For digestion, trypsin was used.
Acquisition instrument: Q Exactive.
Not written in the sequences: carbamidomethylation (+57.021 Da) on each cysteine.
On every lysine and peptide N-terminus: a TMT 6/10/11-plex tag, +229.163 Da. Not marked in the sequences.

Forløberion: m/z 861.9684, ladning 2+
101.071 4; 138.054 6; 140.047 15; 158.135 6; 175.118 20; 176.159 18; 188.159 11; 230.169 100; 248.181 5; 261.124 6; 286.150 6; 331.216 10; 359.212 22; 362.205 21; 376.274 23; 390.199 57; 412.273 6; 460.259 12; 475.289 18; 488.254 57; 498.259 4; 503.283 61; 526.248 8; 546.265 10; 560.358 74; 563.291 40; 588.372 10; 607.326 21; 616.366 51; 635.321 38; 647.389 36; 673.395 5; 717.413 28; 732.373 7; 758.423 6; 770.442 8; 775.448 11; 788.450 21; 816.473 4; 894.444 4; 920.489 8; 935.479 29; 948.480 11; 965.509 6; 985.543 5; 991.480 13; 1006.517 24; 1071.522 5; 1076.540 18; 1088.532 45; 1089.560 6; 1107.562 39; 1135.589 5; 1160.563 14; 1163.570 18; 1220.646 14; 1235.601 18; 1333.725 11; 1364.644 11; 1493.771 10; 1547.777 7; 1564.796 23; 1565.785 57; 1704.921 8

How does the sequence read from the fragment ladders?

The precursor's neutral mass is 1721.922 Da, given m/z 861.9684 and charge 2+.

From a start of water plus a proton (19.018), the y ions read from the C-terminal end:
y1 376.274: +357.256 = K(+229.16)
y3 560.358: +184.084 = a gap consistent with P + S
y4 647.389: +87.031 = S
y5 775.448: +128.059 = Q
y6 935.479: +160.031 = C(+57.02)
y7 1006.517: +71.038 = A
y8 1107.562: +101.045 = T
y9 1220.646: +113.084 = L/I
y10 1333.725: +113.079 = L/I
Subtracting the last y ion from MH+: 389.20 = C(+57.02) with the terminal +229.16

Reading the b ions from the N-terminus, with a proton (1.007) as the start:
b1 390.199: +389.192 = C(+57.02) with the terminal +229.16
b2 503.283: +113.084 = L/I
b3 616.366: +113.083 = L/I
b4 717.413: +101.047 = T
b5 788.450: +71.037 = A
b6 948.480: +160.030 = C(+57.02)
b7 1076.540: +128.060 = Q
b8 1163.570: +87.030 = S
MH+ - H2O - last b ion: 541.35 = an unread stretch

Partial sequence: CLLTACQS[184.084 Da]K. Any L could be I.

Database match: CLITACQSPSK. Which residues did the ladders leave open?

- PS: calculated 184.085, observed 184.084
Total: 1721.921 Da calculated, 1721.922 Da from the precursor.

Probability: 99%
Peak identities:
376.274	y1+
560.358	y3+
647.389	y4+
775.448	y5+
935.479	y6+
1006.517	y7+
1107.562	y8+
1220.646	y9+
1333.725	y10+
390.199	b1+
503.283	b2+
616.366	b3+
717.413	b4+
788.450	b5+
948.480	b6+
1076.540	b7+
1163.570	b8+
758.423	y5-NH3+
1089.560	y8-H2O+
770.442	b5-H2O+
362.205	a1+
475.289	a2+
588.372	a3+
920.489	a6+
101.071	imm(Q)
230.169	intact tag